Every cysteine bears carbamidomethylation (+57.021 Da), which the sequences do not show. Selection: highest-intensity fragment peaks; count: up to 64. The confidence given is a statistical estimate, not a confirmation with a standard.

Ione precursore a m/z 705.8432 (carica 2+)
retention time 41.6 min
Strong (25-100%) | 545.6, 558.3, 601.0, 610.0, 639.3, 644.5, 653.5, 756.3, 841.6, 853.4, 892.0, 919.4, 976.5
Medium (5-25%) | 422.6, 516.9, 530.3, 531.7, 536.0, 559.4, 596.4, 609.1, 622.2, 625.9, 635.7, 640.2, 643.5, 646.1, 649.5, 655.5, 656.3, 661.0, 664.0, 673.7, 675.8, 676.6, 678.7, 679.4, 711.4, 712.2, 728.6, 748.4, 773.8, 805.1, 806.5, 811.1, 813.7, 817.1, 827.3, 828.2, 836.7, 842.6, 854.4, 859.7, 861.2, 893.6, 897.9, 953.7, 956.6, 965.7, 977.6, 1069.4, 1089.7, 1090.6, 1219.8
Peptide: ASGKVDPTYGLESS
Reliability: high, 99%
PTMs: none; Bond coverage: 6 of 13; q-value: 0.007; Protein match: SWI/SNF complex subunit SMARCC1 (Smarcc1, P97496); Position in protein: 746-759; Taxon: Mus musculus; Order taken from the database: A1-D6, P7-Y9
Ions assigned: {"558.3": "b6", "919.4": "b9", "853.4": "y8", "610.0": "b12²⁺", "653.5": "b13²⁺", "756.3": "y7 or b8", "976.5": "b10", "559.4": "b6 13C", "655.5": "b7 or y6", "854.4": "y8 13C", "1089.7": "b11", "530.3": "a6", "1090.6": "b11 13C", "977.6": "b10 13C"}

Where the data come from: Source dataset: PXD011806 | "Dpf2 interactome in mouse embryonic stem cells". The sample originates from Mus musculus. Sample conditions: strain: E14; material: embryonic stem cells; extract: formaldehyde cross-linked FLAG affinity purification eluate, all gel bands. The peptides come from proteins digested with trypsin. Mass spectrometer LTQ Orbitrap Velos, fragmentation CID. Expect fragment mass errors of up to 0.5 m/z.